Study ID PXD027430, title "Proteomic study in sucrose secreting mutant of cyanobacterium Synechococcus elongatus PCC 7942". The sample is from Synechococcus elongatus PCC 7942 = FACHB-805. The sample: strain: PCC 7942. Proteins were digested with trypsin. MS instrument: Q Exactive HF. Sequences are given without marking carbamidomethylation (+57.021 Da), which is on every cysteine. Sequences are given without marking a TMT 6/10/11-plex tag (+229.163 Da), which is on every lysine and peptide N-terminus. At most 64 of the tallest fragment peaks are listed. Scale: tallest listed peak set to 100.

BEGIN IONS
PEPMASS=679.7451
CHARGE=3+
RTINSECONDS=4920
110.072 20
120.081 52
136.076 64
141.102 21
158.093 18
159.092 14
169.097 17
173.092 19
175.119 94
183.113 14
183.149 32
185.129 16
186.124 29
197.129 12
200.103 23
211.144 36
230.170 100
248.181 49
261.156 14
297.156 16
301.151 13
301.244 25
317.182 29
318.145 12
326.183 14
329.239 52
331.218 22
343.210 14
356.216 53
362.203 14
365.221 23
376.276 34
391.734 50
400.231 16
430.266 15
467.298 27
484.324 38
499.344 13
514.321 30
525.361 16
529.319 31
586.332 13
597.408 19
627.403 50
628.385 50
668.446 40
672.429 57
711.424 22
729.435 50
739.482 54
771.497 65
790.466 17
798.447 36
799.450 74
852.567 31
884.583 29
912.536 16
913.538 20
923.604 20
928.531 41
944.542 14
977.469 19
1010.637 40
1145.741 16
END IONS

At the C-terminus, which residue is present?
Arginine, symbol R.

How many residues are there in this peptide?
18 amino acid residues.

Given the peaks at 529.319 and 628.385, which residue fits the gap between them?
Peak-to-peak difference 99.066; matches valine (V), residue mass 99.068.

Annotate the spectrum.
- y1-NH3, 158.093
- y1, 175.119
- cleaved tag, 230.170
- internal-TAQ, 301.151
- b1, 331.218
- y4-NH3, 467.298
- y4, 484.324
- b3, 529.319
- y5, 597.408
- b4, 628.385
- y6, 668.446
- b5-H2O, 711.424
- b5, 729.435
- y7, 739.482
- y8, 852.567
- y9, 923.604
- b7, 928.531
- y10, 1010.637

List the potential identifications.
TPTVTAQVSAIAALPLVR
Confidence: firm, 99%
Apparently also in the isolation window: VNAIYATVFDEATAPAR/3 at m/z 680.03, with y3 343.210, b3 514.321, y6 586.332, b4 627.403, b5 790.466, y9 977.469